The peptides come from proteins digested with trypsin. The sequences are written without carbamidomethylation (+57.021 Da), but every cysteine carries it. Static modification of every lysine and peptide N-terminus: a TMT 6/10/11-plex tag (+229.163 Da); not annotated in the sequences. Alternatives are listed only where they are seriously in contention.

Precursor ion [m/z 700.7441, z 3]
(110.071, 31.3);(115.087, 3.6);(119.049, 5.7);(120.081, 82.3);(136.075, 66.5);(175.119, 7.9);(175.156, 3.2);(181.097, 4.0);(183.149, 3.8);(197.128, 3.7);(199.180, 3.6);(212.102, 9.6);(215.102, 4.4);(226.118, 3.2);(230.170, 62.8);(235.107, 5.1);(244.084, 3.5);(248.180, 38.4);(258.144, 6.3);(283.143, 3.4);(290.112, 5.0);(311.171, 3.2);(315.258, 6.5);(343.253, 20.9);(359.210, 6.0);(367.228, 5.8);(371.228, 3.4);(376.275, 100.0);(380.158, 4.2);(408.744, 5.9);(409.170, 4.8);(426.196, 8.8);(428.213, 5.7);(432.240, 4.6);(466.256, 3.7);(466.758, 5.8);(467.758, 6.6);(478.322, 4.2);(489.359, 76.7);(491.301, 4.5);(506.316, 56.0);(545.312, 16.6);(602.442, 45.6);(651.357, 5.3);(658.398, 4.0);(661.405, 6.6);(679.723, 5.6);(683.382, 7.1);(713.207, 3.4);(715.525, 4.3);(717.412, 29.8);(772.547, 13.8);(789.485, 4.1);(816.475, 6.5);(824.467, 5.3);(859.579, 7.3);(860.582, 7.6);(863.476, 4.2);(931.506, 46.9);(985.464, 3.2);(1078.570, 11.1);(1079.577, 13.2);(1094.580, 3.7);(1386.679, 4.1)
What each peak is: 120.081: F immonium | 136.075: Y immonium | 212.102: int. PN | 215.102: int. VD | 230.170: tag ion | 258.144: int. SGI | 311.171: int. PNV | 315.258: a1 | 343.253: b1 | 371.228: int. SGII | 376.275: y1 | 426.196: int. PNVD | 478.322: a2 | 489.359: y2 | 506.316: b2 | 602.442: y3 | 715.525: y4 | 717.412: b4 | 772.547: y5 | 816.475: b5 | 859.579: y6 | 860.582: y6 13C | 931.506: b6 | 1078.570: b7 | 1079.577: b7 13C
Shortlist:
- LYPNVDFYSGIILK, probability 99%
Modified residues: only the fixed ones
Theoretical neutral mass: 2099.2073 Da
Share of listed intensity explained: 73%
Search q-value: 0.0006
Observed mass: 2099.210 Da